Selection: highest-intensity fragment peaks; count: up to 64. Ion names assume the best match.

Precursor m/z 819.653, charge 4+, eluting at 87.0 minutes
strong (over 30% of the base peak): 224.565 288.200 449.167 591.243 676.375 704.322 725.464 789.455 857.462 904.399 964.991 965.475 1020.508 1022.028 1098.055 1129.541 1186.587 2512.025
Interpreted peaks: y2 = 288.20, AFDD internal = 449.17, b6 = 591.24, y5 = 676.38, b7 = 704.32, y6-64 = 725.46, y6 = 789.46, b9 = 904.40, y16^2+ = 964.99, y19^2+ = 1129.54
Possible identities: {"AAFDDAIAELDTLSEESYKDSTLIM(ox)QLLR via the M+1 peak": 0.25}
Precursor neutral mass: 3274.583 Da (M+1 peak)

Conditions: Sample: Bos taurus. Sample details: strain: German Holstein; material: kidney cortex and medulla; medium: total mixed ration, 15% crude protein. The digest was prepared with trypsin. Instrument = Q Exactive HF.